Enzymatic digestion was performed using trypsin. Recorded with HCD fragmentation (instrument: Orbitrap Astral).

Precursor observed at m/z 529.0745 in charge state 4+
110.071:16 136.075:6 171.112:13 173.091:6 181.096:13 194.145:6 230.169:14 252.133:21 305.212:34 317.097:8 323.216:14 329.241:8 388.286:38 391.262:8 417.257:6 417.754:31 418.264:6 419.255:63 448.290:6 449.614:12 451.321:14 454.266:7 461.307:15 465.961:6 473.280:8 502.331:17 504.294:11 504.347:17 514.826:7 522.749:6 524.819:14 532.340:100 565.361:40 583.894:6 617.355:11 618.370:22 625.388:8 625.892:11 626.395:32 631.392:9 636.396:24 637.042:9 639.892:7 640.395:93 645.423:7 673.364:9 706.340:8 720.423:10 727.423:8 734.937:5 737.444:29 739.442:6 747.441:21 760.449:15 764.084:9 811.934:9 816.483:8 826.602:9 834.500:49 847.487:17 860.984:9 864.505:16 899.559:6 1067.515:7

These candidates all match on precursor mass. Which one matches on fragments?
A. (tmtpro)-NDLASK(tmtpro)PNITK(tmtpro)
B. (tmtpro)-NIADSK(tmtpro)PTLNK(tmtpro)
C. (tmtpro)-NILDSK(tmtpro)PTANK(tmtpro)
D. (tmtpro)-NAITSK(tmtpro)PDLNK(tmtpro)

C
Matched b and y ions by option: 3 for A, 5 for B, 14 for C and 3 for D.

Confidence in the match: near certain
Ions assigned:
| m/z | ion |
|---|---|
| 451.321 | y1 |
| 565.361 | y2 |
| 636.396 | y3 |
| 737.444 | y4 |
| 834.500 | y5 |
| 417.754 | y5²⁺ |
| 734.937 | y8²⁺ |
| 419.255 | b1 |
| 532.340 | b2 |
| 645.423 | b3 |
| 760.449 | b4 |
| 847.487 | b5 |
| 640.395 | b6²⁺ |
| 739.442 | b8²⁺ |
| 720.423 | y4-NH3 |
| 816.483 | y5-H2O |
| 625.388 | y6-NH3²⁺ |
| 631.392 | b6-H2O²⁺ |
| 391.262 | a1 |
| 504.347 | a2 |
| 524.819 | p-NH3⁴⁺ |
| 173.091 | internal TA |
| 305.212 | whole tag |
| 625.892 | y6-NH3²⁺ iso1 |